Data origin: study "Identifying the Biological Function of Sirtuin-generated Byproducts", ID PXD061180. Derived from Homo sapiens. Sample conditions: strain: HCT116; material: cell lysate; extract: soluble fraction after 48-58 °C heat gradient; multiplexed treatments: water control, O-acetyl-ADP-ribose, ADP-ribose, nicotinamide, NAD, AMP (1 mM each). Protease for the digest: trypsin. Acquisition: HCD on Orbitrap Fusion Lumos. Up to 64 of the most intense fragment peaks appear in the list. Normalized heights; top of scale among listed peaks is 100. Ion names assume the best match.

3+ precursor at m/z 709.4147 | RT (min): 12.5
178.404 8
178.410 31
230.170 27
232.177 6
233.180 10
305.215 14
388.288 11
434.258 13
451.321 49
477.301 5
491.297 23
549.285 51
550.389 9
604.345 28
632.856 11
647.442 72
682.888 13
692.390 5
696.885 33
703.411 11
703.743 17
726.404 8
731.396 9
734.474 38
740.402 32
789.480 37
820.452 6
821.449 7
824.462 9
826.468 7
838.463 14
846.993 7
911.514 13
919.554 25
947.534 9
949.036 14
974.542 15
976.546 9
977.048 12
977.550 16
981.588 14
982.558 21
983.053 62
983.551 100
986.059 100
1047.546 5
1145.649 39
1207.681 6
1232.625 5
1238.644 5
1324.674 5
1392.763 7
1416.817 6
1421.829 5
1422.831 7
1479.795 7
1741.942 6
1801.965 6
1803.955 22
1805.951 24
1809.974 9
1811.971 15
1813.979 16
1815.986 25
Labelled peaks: 451.321 y1, 550.389 y2, 647.442 y3, 734.474 y4, 919.554 y6, 1145.649 y8, 789.480 y9²⁺, 846.993 y10²⁺, 434.258 b1, 549.285 b2, 981.588 b3, 491.297 b3²⁺, 1207.681 b5, 604.345 b5²⁺, 632.856 b6²⁺, 1392.763 b7, 696.885 b7²⁺, 1479.795 b8, 740.402 b8²⁺, 838.463 b10²⁺, 731.396 b8-H2O²⁺, 703.411 parent-H2O³⁺, 703.743 parent-NH3³⁺, 305.215 whole tag
Peptide: [+304.2071]-EDK[+304.2071]PEGQSPVK[+304.2071]
Conf.: 99%
Modified residues: a TMTpro tag on the N-terminus, a TMTpro tag on K3 and a TMTpro tag on K11
Formula: C75[13C]21H159N17[15N]6O29
Calculated monoisotopic mass: 2125.2201 Da
Mass error: +1.0 ppm
Share of listed intensity explained: 45%
Backbone bonds with an ion: 9 of 10
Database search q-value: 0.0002
Organism: Homo sapiens
Order not fixed by the main ion series: P4-E5